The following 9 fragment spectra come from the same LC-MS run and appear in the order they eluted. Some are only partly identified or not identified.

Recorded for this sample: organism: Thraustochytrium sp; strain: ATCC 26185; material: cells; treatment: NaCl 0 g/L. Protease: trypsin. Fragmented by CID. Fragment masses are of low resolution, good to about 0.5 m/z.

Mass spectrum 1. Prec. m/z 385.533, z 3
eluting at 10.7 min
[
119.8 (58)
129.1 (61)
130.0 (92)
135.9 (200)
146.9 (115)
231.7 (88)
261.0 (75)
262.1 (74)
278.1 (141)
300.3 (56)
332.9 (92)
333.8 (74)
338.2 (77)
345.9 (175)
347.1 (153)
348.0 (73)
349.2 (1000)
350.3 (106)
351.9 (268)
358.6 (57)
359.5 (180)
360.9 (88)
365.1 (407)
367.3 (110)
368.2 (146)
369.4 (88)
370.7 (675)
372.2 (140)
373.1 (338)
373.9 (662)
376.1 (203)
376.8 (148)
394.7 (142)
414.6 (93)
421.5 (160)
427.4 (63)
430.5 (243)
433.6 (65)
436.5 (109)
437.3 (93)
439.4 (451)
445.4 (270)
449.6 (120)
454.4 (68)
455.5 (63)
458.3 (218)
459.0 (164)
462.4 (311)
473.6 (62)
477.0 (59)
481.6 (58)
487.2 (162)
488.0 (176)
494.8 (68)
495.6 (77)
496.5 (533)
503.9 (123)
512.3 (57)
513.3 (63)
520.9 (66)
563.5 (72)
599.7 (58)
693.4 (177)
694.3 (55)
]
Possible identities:
1. YNDKATLSSR, secure
Mods: none | Backbone bonds with an ion: 5 of 9 | Observed mass: 1153.577 Da
Explained peaks:
| m/z | ion |
|---|---|
| 231.7 | y(4)++ |
| 278.1 | b(2)+ |
| 349.2 | y(3)+ |
| 350.3 | y(3)+ iso1 |
| 365.1 | a(3)+ |
| 376.1 | b(3)-NH3+ |
| 439.4 | y(8)++ |
| 462.4 | y(4)+ |
| 496.5 | y(9)++ |
| 563.5 | y(5)+ |
| 693.4 | b(6)+ |
| 694.3 | b(6)+ iso1 |

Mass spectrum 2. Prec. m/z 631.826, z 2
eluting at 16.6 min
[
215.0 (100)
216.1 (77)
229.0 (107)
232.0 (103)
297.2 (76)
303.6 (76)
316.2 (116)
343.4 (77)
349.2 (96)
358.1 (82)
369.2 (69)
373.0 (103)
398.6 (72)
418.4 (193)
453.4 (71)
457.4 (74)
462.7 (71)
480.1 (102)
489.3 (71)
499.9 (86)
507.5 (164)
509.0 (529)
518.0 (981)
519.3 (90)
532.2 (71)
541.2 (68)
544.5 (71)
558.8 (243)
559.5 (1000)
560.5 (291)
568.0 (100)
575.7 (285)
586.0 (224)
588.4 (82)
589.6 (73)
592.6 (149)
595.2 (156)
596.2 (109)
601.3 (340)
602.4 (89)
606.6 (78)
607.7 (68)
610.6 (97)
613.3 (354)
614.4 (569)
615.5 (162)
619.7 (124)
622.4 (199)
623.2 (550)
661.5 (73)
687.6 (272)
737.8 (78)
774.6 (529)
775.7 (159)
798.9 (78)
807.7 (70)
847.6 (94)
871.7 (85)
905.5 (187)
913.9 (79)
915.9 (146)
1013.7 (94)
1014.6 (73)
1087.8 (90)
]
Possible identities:
1. LDEMSKPISSR, secure
Mods: none | Backbone bonds with an ion: 7 of 10 | Observed mass: 1261.637 Da
Explained peaks:
| m/z | ion |
|---|---|
| 349.2 | y(3)+ |
| 453.4 | y(8)++ |
| 489.3 | b(4)+ |
| 509.0 | y(9)-H2O++ |
| 518.0 | y(9)++ |
| 559.5 | y(5)+ |
| 560.5 | y(5)+ iso1 |
| 575.7 | y(10)++ |
| 623.2 | prec-H2O++ |
| 687.6 | y(6)+ |
| 774.6 | y(7)+ |
| 775.7 | y(7)+ iso1 |

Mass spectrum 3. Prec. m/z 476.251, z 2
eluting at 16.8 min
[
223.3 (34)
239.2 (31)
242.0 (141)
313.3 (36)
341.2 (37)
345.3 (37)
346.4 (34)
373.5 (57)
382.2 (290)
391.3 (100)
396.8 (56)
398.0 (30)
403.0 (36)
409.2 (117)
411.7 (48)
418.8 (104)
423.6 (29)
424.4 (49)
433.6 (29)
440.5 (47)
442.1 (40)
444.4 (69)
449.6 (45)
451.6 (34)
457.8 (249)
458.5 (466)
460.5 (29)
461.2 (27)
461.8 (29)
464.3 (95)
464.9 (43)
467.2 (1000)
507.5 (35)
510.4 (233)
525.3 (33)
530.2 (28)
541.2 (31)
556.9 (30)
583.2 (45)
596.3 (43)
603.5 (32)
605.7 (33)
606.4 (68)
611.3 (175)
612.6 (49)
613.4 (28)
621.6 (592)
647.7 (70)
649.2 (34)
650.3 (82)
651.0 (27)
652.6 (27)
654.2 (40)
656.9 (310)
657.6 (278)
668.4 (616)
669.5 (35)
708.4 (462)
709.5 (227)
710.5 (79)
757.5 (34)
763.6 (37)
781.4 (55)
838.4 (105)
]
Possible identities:
1. LGLGTTSM(+15.99)R, probable
Mods: oxidation on M8 | Backbone bonds with an ion: 6 of 8 | Observed mass: 950.487 Da
Explained peaks:
| m/z | ion |
|---|---|
| 341.2 | b(4)+ |
| 382.2 | y(7)-H2O++ |
| 391.3 | y(3)-H2O+ or y(7)++ |
| 409.2 | y(3)+ |
| 467.2 | prec-H2O++ |
| 510.4 | y(4)+ |
| 525.3 | b(6)-H2O+ |
| 611.3 | y(5)+ |
| 650.3 | y(6)-H2O+ |
| 668.4 | y(6)+ |
| 669.5 | y(6)+ iso1 |
| 781.4 | y(7)+ |
| 838.4 | y(8)+ |

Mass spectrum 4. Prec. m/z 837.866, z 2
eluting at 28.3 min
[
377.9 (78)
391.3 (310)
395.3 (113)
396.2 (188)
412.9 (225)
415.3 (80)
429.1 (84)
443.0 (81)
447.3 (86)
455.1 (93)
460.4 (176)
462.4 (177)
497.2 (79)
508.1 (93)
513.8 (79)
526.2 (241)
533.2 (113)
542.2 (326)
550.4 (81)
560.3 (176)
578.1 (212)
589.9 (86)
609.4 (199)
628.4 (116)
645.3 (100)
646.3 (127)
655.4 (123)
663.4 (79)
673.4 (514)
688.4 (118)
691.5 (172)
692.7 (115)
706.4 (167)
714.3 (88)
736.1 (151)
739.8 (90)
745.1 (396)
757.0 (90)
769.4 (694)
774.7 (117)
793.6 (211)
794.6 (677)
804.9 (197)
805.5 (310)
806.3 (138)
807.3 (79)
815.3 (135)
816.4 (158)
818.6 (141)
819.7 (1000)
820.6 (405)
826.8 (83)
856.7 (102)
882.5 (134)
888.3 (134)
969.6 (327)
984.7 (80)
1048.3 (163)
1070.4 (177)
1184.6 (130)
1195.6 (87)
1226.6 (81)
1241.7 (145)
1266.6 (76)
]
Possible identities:
1. SVSC(+57.02)GNTSIC(+57.02)FASER, secure
Mods: carbamidomethylation on C4 and carbamidomethylation on C10 | Backbone bonds with an ion: 11 of 14 | Observed mass: 1673.717 Da
Explained peaks:
| m/z | ion |
|---|---|
| 391.3 | y(3)+ |
| 462.4 | y(4)+ |
| 609.4 | y(5)+ |
| 688.4 | b(7)-H2O+ |
| 706.4 | b(7)+ |
| 745.1 | y(13)++ |
| 769.4 | y(6)+ |
| 794.6 | y(14)++ |
| 882.5 | y(7)+ |
| 969.6 | y(8)+ |
| 1070.4 | y(9)+ |
| 1184.6 | y(10)+ |
| 1195.6 | b(11)-H2O+ |
| 1241.7 | y(11)+ |
| 1266.6 | b(12)-H2O+ |

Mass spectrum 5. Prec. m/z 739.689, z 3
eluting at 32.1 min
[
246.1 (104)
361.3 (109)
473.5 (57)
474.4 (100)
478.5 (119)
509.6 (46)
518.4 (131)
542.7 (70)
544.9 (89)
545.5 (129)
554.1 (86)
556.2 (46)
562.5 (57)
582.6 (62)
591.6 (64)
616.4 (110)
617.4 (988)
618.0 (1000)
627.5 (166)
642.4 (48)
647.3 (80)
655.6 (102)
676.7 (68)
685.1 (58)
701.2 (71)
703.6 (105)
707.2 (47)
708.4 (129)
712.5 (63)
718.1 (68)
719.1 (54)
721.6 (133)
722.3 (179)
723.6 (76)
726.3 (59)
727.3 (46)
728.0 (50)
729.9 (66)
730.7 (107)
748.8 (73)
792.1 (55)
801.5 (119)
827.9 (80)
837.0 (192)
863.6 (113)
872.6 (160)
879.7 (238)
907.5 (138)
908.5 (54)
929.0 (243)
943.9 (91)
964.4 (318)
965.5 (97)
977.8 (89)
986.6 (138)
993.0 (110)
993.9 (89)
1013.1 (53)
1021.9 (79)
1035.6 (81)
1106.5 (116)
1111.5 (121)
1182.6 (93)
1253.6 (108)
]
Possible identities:
1. MTVQSAAEHGVAAGGM(+15.99)SAALDAR, secure
Mods: oxidation on M16 | Backbone bonds with an ion: 15 of 22 | Observed mass: 2216.045 Da
Explained peaks:
| m/z | ion |
|---|---|
| 246.1 | y(2)+ |
| 361.3 | y(3)+ |
| 474.4 | y(4)+ |
| 478.5 | b(9)++ |
| 518.4 | y(11)++ |
| 544.9 | y(12)-H2O++ |
| 545.5 | y(5)+ or y(12)-NH3++ |
| 554.1 | y(12)++ |
| 556.2 | b(11)++ |
| 616.4 | y(6)+ |
| 618.0 | b(6)+ or b(13)-H2O++ |
| 627.5 | b(13)++ |
| 703.6 | y(7)+ |
| 748.8 | b(16)-H2O++ |
| 801.5 | b(17)++ |
| 837.0 | b(18)++ |
| 863.6 | b(19)-H2O++ |
| 872.6 | b(19)++ |
| 879.7 | y(19)++ |
| 907.5 | y(9)+ |
| 908.5 | y(9)+ iso1 |
| 929.0 | b(20)++ |
| 943.9 | y(20)++ |
| 964.4 | y(10)+ |
| 965.5 | y(10)+ iso1 |
| 986.6 | b(21)++ |
| 993.0 | y(21)++ |
| 1013.1 | b(22)-H2O++ |
| 1021.9 | b(22)++ |
| 1035.6 | y(11)+ |
| 1106.5 | y(12)+ |
| 1111.5 | b(11)+ |
| 1182.6 | b(12)+ |
| 1253.6 | b(13)+ |

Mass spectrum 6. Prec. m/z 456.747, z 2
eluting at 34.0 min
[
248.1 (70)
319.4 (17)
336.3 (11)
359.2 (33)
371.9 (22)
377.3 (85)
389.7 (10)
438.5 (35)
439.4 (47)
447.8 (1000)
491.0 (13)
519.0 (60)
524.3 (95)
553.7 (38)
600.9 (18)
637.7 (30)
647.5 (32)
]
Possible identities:
1. QFLFETK, favoured
Observed mass: 911.479 Da
Explained peaks:
| m/z | ion |
|---|---|
| 359.2 | y(3)-H2O+ |
| 377.3 | y(3)+ |
| 447.8 | prec-H2O++ |
| 524.3 | y(4)+ |
| 647.5 | b(5)-H2O+ |

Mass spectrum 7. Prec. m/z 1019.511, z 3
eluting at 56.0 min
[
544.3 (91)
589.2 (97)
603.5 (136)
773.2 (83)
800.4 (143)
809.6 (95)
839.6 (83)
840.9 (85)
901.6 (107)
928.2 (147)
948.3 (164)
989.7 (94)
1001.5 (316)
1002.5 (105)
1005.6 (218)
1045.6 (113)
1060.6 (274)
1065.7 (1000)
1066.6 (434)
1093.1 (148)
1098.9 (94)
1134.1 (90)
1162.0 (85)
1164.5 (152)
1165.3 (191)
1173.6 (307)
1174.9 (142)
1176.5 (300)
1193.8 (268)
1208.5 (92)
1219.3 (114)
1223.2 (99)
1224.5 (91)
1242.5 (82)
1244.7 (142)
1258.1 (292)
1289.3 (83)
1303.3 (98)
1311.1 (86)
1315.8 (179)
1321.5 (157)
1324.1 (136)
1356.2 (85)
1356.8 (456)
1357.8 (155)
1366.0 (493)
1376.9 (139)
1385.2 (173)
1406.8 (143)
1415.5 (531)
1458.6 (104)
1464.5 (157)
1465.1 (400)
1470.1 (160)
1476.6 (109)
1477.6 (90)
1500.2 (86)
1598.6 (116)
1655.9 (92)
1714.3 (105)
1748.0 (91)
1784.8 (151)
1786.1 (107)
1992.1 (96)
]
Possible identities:
1. KVVTDADMEAIVADEIYQPEHVWELR, secure
Mods: none | Backbone bonds with an ion: 14 of 25 | Observed mass: 3055.511 Da
Explained peaks:
| m/z | ion |
|---|---|
| 603.5 | y(4)+ |
| 839.6 | y(6)+ |
| 989.7 | b(9)+ |
| 1060.6 | b(10)+ |
| 1065.7 | y(8)+ |
| 1066.6 | y(8)+ iso1 |
| 1164.5 | y(19)++ |
| 1173.6 | b(11)+ |
| 1193.8 | y(9)+ |
| 1356.8 | y(10)+ |
| 1357.8 | y(10)+ iso1 |
| 1366.0 | y(23)++ |
| 1385.2 | b(24)++ |
| 1415.5 | y(24)++ |
| 1465.1 | y(25)++ |
| 1784.8 | y(14)+ |
| 1992.1 | b(18)+ |

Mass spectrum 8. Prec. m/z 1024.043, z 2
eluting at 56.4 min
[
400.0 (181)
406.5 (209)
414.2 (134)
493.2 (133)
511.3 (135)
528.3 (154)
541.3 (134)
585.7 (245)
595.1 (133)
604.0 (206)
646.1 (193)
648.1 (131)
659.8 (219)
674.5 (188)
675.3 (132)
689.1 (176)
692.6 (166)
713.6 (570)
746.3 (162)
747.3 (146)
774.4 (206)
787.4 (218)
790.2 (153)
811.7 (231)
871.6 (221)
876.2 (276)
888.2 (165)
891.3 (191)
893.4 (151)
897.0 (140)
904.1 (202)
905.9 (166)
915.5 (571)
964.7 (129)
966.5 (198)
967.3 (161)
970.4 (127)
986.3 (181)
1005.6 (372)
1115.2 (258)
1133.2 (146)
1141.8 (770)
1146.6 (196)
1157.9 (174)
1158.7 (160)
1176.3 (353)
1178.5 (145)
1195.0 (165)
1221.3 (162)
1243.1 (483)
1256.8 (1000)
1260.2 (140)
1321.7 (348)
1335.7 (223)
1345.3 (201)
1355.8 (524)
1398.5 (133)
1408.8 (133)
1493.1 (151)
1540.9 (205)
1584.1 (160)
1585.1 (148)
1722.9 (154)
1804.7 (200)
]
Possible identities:
1. DYVENAVDILSDTIVRPK, probable
Mods: none | Backbone bonds with an ion: 7 of 17 | Observed mass: 2046.071 Da
Explained peaks:
| m/z | ion |
|---|---|
| 713.6 | y(6)+ |
| 774.4 | b(7)-NH3+ |
| 876.2 | y(16)-H2O++ |
| 915.5 | y(8)+ |
| 966.5 | y(17)++ |
| 1141.8 | y(10)+ |
| 1256.8 | y(11)+ |
| 1355.8 | y(12)+ |
| 1540.9 | y(14)+ |

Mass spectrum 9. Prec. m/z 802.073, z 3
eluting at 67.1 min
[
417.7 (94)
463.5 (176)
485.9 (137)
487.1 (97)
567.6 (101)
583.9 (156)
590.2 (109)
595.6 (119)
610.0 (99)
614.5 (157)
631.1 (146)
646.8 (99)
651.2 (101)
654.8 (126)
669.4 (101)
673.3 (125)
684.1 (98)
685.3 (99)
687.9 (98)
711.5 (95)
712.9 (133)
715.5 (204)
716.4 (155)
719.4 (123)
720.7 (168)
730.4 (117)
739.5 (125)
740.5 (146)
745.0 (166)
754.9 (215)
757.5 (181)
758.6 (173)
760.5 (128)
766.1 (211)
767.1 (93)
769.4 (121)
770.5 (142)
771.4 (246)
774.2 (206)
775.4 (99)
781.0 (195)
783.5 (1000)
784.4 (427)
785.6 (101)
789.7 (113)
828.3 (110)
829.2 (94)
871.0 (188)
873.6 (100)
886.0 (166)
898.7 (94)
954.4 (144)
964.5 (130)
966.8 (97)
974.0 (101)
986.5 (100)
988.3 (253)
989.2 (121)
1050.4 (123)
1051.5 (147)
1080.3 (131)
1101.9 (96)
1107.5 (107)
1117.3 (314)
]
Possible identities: no confident match
Observed mass: 2403.197 Da